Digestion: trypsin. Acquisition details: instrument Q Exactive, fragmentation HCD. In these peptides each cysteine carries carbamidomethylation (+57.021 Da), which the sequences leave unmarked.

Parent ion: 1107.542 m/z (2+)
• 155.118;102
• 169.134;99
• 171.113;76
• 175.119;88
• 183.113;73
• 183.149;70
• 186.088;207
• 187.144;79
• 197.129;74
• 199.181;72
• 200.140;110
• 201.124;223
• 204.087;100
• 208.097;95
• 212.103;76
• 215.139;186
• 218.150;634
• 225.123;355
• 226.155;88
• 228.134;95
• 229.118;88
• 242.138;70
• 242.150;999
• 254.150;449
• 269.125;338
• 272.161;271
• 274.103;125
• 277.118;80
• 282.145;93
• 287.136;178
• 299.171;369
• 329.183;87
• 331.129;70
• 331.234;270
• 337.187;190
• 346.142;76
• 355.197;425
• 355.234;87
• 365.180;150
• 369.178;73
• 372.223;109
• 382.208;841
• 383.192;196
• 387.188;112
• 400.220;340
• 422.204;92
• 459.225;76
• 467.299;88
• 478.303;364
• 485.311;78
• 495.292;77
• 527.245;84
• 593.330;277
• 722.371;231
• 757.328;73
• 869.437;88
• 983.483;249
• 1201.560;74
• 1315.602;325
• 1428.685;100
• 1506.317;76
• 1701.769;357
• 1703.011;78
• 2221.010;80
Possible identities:
- LQGTIGTDINSMNFEDFIAK, probability 99%
Elemental formula: C97H152N24O33S
Calculated monoisotopic mass: 2213.0674 Da
Share of listed intensity explained: 77%
Bond coverage: 14 of 19
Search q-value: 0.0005
Measured neutral mass: 2213.069 Da
Order taken from the database: L1-Q2, G6-D8, S11-M12, A19-K20
Peaks accounted for: {"b2": 242.150, "b4-H2O": 382.208, "y2": 218.150, "internal GTI-H2O": 254.150, "b3": 299.171, "y4": 478.303, "y15": 1701.769, "b2-NH3": 225.123, "b4": 400.220, "internal QGT-H2O": 269.125, "y11": 1315.602, "y5": 593.330, "internal GTI": 272.161, "y3": 331.234, "y8": 983.483, "y6": 722.371, "y2-NH3": 201.124, "internal QG": 186.088, "b4-NH3": 383.192, "internal TI": 215.139, "internal QGT": 287.136, "internal GTD": 274.103, "internal IGTD": 387.188, "y2-H2O": 200.140, "a4": 372.223, "y12": 1428.685, "internal IN": 228.134, "b3-NH3": 282.145, "y7": 869.437, "internal DI": 229.118, "internal GTIG": 329.183, "internal FE": 277.118, "internal TI-CO": 187.144, "b5-H2O": 495.292, "internal IG": 171.113, "internal TI-H2O": 197.129, "y10": 1201.560}